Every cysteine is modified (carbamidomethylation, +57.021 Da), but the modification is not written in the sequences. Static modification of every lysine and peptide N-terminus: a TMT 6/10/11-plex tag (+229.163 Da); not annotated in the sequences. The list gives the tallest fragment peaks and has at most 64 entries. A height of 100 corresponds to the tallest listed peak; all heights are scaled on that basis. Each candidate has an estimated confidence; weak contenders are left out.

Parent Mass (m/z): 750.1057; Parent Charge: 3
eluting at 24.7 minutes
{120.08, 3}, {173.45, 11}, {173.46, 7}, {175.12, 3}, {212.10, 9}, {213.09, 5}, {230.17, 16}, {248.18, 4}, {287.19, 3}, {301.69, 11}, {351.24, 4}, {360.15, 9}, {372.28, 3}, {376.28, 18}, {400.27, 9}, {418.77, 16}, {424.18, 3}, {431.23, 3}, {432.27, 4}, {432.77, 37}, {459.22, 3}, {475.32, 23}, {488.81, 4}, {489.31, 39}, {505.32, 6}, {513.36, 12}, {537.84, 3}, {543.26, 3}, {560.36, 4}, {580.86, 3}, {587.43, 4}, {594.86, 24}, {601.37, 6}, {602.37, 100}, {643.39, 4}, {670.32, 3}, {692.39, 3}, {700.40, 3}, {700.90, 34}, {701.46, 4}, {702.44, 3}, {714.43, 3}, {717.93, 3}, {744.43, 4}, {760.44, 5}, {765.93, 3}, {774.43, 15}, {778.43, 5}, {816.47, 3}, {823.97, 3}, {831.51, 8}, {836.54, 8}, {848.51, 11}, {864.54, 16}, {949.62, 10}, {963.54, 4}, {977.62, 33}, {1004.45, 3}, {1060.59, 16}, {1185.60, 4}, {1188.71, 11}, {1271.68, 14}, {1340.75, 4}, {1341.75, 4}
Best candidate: KNYIPNPDFVPEK (99%)
Mods: only the fixed ones; Molecular formula: C97[13C]12H169N20[15N]3O27; Mass error: +3.6 ppm; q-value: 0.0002; Source protein: Dynein axonemal heavy chain 7 (DNAH7, Q8WXX0); Species: Homo sapiens; Neutral mass: 2247.295 Da; Order not fixed by the main ion series: none
Labelled peaks:
{120.08, 3} "imm(F)", {173.45, 11} "?", {173.46, 7} "?", {175.12, 3} "?", {212.10, 9} "internal PN", {213.09, 5} "internal PD", {230.17, 16} "intact tag", {248.18, 4} "?", {287.19, 3} "?", {301.69, 11} "y3++", {351.24, 4} "b2++", {360.15, 9} "internal PDF", {372.28, 3} "?", {376.28, 18} "y1", {400.27, 9} "?", {418.77, 16} "?", {424.18, 3} "internal PNPD", {431.23, 3} "?", {432.27, 4} "?", {432.77, 37} "b3++", {459.22, 3} "internal PDFV", {475.32, 23} "?", {488.81, 4} "?", {489.31, 39} "b4++", {505.32, 6} "y2", {513.36, 12} "?", {537.84, 3} "b5++", {543.26, 3} "?", {560.36, 4} "?", {580.86, 3} "?", {587.43, 4} "b1", {594.86, 24} "b6++", {601.37, 6} "?", {602.37, 100} "y3", {643.39, 4} "b7++", {670.32, 3} "internal PNPDFV", {692.39, 3} "b8-NH3++", {700.40, 3} "?", {700.90, 34} "b8++", {701.46, 4} "?", {702.44, 3} "?", {714.43, 3} "?", {717.93, 3} "?", {744.43, 4} "precursor-NH3+++", {760.44, 5} "?", {765.93, 3} "b9-NH3++", {774.43, 15} "b9++", {778.43, 5} "?", {816.47, 3} "?", {823.97, 3} "b10++", {831.51, 8} "?", {836.54, 8} "a3", {848.51, 11} "y5", {864.54, 16} "b3", {949.62, 10} "a4", {963.54, 4} "y6", {977.62, 33} "b4", {1004.45, 3} "?", {1060.59, 16} "y7", {1185.60, 4} "?", {1188.71, 11} "b6", {1271.68, 14} "y9", {1340.75, 4} "?", {1341.75, 4} "?"

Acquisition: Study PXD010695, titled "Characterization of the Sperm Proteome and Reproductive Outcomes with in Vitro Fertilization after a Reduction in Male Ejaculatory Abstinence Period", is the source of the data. Sample source (organism): Homo sapiens. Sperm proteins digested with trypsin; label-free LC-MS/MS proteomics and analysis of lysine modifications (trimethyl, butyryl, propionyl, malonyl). Experimental condition: material: sperm from semen; clinical group: normal. Proteins were digested with trypsin. Which instrument and fragmentation? Orbitrap Fusion and HCD.